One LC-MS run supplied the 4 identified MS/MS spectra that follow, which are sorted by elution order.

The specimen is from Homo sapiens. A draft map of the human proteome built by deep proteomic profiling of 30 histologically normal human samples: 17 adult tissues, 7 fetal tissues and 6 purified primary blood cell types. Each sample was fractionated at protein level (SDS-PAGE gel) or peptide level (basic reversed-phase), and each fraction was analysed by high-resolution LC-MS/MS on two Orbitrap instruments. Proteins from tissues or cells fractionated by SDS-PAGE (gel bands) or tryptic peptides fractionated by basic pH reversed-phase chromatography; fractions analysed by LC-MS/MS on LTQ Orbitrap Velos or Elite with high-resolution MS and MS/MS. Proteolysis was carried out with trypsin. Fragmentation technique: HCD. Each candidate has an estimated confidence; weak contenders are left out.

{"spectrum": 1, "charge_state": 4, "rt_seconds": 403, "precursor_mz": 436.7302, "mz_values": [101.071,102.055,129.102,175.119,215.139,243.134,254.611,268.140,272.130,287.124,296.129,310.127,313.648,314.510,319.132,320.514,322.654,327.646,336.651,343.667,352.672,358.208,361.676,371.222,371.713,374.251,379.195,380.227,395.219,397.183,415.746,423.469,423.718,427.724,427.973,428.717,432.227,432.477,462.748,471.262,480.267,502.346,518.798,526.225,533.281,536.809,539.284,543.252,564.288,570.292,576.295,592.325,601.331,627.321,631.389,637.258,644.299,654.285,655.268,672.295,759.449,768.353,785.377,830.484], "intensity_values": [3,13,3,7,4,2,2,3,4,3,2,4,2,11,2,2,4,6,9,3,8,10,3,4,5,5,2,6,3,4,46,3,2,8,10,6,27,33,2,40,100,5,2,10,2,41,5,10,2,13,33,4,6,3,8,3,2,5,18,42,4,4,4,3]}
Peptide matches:
#1 QREEEIEAQEKAKR: confident
Modified residues: none; Calculated monoisotopic mass: 1742.8911 Da; Precursor mass error: +0.3 ppm; Intensity explained: 78%
Peaks accounted for: 101.071 a1, 102.055 immonium E, 175.119 y1, 215.139 EI-28 internal, 243.134 EI internal, 268.140 b2-17, 272.130 b4^2, 320.514 y8^3, 327.646 b5-18^2, 336.651 b5^2, 358.208 y9^3, 371.222 y6-18^2, 371.713 y6-17^2, 374.251 y3, 380.227 y6^2, 397.183 b3-17, 415.746 y7^2, 432.227 precursor-18^4, 432.477 precursor-17^4, 471.262 y8-18^2, 480.267 y8^2, 502.346 y4, 526.225 b4-17, 536.809 y9^2, 539.284 y13^3, 543.252 b4, 592.325 y10-18^2, 601.331 y10^2, 631.389 y5, 644.299 a5, 654.285 b5-18, 655.268 b5-17, 672.295 b5, 759.449 y6, 768.353 b6-17, 785.377 b6, 830.484 y7

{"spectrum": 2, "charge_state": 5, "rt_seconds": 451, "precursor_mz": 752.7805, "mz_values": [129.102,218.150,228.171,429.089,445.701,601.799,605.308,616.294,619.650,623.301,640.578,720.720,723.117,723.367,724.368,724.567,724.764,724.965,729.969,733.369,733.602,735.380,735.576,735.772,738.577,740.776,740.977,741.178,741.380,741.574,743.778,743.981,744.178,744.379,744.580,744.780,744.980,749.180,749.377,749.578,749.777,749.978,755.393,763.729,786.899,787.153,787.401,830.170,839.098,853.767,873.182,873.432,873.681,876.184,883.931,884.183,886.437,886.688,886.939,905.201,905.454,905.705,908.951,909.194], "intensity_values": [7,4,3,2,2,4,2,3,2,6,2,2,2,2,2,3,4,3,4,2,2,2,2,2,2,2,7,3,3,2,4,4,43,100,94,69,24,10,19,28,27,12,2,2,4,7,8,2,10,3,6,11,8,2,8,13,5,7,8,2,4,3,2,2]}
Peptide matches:
#1 (+43.01)-VKTEDEKEKDPEEKKEVTEEEKTKEEKPEAK: fairly confident
Modified residues: carbamylation on the N-terminus; Calculated monoisotopic mass: 3758.8586 Da; Precursor mass error: +2.0 ppm; Intensity explained: 25%
Peaks accounted for: 129.102 y1-18, 218.150 y2, 616.294 b5, 619.650 b15^3, 623.301 b10^2, 720.720 y18^3, 724.368 y30^5, 724.567 y30^5+i, 724.764 y30^5+2i, 724.965 y30^5+3i, 749.180 precursor-18^5, 749.377 precursor-17^5, 749.578 precursor-17^5+i, 749.777 precursor-17^5+2i, 749.978 precursor-17^5+3i, 763.729 y19^3, 839.098 y21^3, 873.432 b7

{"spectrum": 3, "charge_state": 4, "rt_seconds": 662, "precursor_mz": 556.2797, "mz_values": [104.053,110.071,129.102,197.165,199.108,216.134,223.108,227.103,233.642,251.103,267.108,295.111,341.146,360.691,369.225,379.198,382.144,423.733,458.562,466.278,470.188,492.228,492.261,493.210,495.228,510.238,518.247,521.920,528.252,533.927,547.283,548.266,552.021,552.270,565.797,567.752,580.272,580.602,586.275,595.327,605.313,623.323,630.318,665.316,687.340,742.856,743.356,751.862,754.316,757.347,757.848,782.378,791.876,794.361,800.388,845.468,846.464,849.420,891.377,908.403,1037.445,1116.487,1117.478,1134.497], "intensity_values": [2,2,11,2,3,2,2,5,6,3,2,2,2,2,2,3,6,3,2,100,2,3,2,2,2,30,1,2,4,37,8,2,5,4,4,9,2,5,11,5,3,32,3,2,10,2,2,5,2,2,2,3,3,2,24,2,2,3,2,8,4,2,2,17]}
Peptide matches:
#1 KSYMIPENEFHHKDPPPR: confident
Modified residues: none; Calculated monoisotopic mass: 2221.0739 Da; Precursor mass error: +7.1 ppm; Intensity explained: 80%
Peaks accounted for: 104.053 immonium M, 110.071 immonium H, 199.108 b2-17, 216.134 b2, 223.108 SY-28 internal, 227.103 PE internal, 233.642 y4^2, 251.103 SY internal, 295.111 YM internal, 341.146 PEN internal, 360.691 b6^2, 369.225 y3, 379.198 b3, 382.144 SYM internal, 423.733 y7^2, 458.562 y11^3, 466.278 y4, 470.188 PENE internal, 492.228 b4-18, 492.261 y8^2, 493.210 b4-17, 495.228 SYMI internal, 510.238 b4, 518.247 HHKD internal, 533.927 y13^3, 552.021 precursor-17^4, 552.270 precursor-17^4+i, 565.797 y9^2, 586.275 b14^3, 595.327 a5, 605.313 b5-18, 623.323 b5, 630.318 y10^2, 687.340 y11^2, 742.856 y12-18^2, 743.356 y12-18^2+i, 751.862 y12^2, 754.316 PENEFH internal, 757.347 b12^2, 757.848 b12^2+i, 791.876 y13-17^2, 800.388 y13^2, 846.464 y7, 849.420 b7

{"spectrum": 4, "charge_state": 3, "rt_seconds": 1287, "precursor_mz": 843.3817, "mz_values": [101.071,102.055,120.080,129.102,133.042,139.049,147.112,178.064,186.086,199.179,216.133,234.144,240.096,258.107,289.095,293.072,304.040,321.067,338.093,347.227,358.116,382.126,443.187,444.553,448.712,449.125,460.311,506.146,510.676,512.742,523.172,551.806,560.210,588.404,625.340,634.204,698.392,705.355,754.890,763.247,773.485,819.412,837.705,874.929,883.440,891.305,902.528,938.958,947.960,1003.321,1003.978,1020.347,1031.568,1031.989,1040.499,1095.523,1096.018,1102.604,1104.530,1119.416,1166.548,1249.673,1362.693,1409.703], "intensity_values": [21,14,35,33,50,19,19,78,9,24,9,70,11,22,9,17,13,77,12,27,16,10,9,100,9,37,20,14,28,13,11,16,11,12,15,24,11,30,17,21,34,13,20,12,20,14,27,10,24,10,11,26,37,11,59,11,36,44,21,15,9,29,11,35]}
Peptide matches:
#1 C(+57.02)C(+57.02)QGQEQEVC(+57.02)FAEEGQKLISK: confident
Modified residues: carbamidomethylation on C1, carbamidomethylation on C2 and carbamidomethylation on C10; Calculated monoisotopic mass: 2527.1141 Da; Precursor mass error: +3.6 ppm; Intensity explained: 75%
Peaks accounted for: 101.071 immonium Q, 102.055 immonium E, 120.080 immonium F, 129.102 y1-18, 133.042 a1, 147.112 y1, 186.086 QG internal, 216.133 y2-18, 234.144 y2, 240.096 QE-18 internal, 258.107 QE internal, 289.095 C(+57.02)Q internal, 293.072 a2, 321.067 b2, 347.227 y3, 443.187 QGQE internal, 449.125 b3, 460.311 y4, 506.146 b4, 551.806 y10^2, 588.404 y5, 625.340 y11^2, 634.204 b5, 705.355 y12^2, 754.890 y13^2, 763.247 b6, 773.485 y7, 819.412 y14^2, 837.705 precursor-17^3, 874.929 y15-17^2, 883.440 y15^2, 891.305 b7, 902.528 y8, 938.958 y16-18^2, 947.960 y16^2, 1003.321 b8-17, 1020.347 b8, 1031.568 y9, 1031.989 y18-17^2, 1040.499 y18^2, 1095.523 y19-18^2, 1096.018 y19-17^2, 1102.604 y10, 1104.530 y19^2, 1119.416 b9, 1249.673 y11, 1409.703 y12